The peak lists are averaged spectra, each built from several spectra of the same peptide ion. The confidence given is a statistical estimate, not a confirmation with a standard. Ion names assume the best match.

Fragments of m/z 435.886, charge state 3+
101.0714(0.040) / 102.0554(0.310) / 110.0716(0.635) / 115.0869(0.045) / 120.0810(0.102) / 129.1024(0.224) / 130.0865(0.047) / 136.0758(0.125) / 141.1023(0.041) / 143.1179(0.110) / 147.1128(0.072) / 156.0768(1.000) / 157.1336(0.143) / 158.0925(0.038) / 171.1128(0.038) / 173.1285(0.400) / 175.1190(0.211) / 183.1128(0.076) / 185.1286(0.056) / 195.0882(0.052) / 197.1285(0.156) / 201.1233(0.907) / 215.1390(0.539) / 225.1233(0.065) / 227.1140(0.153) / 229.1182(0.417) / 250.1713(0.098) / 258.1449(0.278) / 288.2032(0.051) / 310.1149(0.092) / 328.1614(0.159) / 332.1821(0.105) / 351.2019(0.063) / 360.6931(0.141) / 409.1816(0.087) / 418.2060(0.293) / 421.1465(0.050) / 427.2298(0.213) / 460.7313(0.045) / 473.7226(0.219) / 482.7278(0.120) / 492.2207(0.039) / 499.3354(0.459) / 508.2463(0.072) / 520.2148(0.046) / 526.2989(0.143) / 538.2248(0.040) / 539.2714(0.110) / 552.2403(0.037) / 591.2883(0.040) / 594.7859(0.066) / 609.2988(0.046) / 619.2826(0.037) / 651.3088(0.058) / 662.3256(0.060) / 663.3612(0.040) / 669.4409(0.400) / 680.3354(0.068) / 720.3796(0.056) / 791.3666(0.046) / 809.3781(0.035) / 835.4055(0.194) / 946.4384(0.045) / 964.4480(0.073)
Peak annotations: 102.0554 [immonium E], 110.0716 [immonium H], 156.0768 [y1], 195.0882 [internal GH], 201.1233 [a2], 227.1140 [y2], 229.1182 [b2], 310.1149 [internal N[Deamidated]GH], 328.1614 [y3], 332.1821 [y6^2+], 360.6931 [y7^2+], 409.1816 [internal N[Deamidated]GHV], 418.2060 [y8^2+], 427.2298 [y4], 473.7226 [y9-18^2+], 482.7278 [y9^2+], 526.2989 [y5], 539.2714 [y10^2+], 594.7859 [y11-18^2+], 663.3612 [y6], 720.3796 [y7], 835.4055 [y8], 946.4384 [y9-18], 964.4480 [y9]
Call: VELEN[Deamidated]GHVVTAH
Confidence: confident, 99%
Modified residues: deamidation on N5 | Theoretical neutral mass: 1304.6361 Da | Share of listed intensity explained: 55% | Cleavages seen: 10 of 11 | Protein match: Translation initiation factor IF-1 (infA, P69222)

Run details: The sample under study is from Escherichia coli. The method of fragmentation was HCD.